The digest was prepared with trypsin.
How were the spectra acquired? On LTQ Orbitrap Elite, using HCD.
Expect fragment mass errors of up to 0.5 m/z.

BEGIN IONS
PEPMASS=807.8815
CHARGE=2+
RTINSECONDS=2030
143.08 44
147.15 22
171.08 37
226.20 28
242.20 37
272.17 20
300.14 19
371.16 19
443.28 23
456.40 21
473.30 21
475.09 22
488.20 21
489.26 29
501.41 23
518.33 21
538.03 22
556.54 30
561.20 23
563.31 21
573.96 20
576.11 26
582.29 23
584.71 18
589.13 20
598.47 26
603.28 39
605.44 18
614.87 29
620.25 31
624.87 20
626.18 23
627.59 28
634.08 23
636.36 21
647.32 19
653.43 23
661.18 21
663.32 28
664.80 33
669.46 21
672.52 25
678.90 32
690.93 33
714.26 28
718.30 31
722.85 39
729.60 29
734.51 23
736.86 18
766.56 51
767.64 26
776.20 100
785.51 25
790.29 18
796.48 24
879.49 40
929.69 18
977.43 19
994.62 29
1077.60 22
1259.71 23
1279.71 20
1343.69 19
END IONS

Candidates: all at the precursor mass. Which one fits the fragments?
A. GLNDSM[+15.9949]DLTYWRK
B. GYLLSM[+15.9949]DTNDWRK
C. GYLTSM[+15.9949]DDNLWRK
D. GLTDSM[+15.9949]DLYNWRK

D, that is, GLTDSM[+15.9949]DLYNWRK. Matches among the b and y ions: 6 for A, 6 for B, 5 for C and 13 for D.

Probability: 0.99
Peak assignments: y1 147.15, y3 489.26, y4 603.28, y5 766.56, y6 879.49, y7 994.62, y9^2 614.87, y10 1343.69, y10^2 672.52, y11^2 722.85, b2 171.08, b3 272.17, y7-NH3 977.43, b7-H2O 718.30, a2 143.08, y5+i 767.64